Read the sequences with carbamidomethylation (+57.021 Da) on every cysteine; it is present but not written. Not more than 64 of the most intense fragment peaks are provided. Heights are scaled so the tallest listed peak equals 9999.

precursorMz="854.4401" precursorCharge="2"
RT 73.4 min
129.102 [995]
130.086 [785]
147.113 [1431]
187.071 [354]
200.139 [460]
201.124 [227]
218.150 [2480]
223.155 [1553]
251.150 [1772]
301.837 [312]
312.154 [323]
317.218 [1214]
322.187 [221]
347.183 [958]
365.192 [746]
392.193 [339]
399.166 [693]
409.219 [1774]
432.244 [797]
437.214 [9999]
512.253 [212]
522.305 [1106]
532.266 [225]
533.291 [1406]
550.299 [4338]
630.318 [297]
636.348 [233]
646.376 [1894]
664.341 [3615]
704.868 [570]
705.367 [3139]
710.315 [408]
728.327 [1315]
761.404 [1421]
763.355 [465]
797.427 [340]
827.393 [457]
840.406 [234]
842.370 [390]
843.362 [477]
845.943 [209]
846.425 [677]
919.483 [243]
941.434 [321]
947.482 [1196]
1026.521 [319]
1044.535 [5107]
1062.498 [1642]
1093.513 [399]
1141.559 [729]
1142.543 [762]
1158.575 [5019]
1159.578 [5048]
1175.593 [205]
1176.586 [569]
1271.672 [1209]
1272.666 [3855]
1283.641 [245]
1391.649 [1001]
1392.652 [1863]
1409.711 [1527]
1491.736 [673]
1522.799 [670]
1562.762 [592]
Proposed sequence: DAIHINPWDLTDVAK
Confidence: almost certain, 99%
PTMs: none | Calculated monoisotopic mass: 1706.8628 Da | Cleavages seen: 12 of 14 | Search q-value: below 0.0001 | Protein match: Trehalose-6-phosphate phosphatase (SMACR_07606, A0A8S9A197) | Organism: Sordaria macrospora
Labelled peaks: 147.113 (y1 +K), 218.150 (y2 +A), 317.218 (y3 +V), 432.244 (y4 +D), 533.291 (y5 +T), 646.376 (y6 +L), 1044.535 (y9 +PWD), 1158.575 (y10 +N), 1271.672 (y11 +I), 704.868 (y12++ +H), 187.071 (b2 +DA), 437.214 (b4 +IH), 550.299 (b5 +I), 664.341 (b6 +N), 947.482 (b8 +PW), 1062.498 (b9 +D), 1175.593 (b10 +L), 1391.649 (b12 +TD), 129.102 (y1-H2O), 130.086 (y1-NH3), 200.139 (y2-H2O), 201.124 (y2-NH3), 1026.521 (y9-H2O), 1141.559 (y10-NH3), 409.219 (a4), 522.305 (a5), 636.348 (a6), 919.483 (a8), 223.155 (internal-IH-CO), 251.150 (internal-IH), 322.187 (internal-AIH), 365.192 (internal-HIN), 399.166 (internal-PWD), 512.253 (internal-PWDL), 728.327 (internal-PWDLTD), 1159.578 (y10 13C)

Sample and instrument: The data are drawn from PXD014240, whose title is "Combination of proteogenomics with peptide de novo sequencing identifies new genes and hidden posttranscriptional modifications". Species of origin: Sordaria macrospora. Conditions of this sample: strain: R19027 (wild type); genotype: wild type; genome: PRJNA391581; material: mycelium; time: 7 days; medium: BMM liquid medium; method: trypsin digestion, pH 8. The peptides come from proteins digested with trypsin.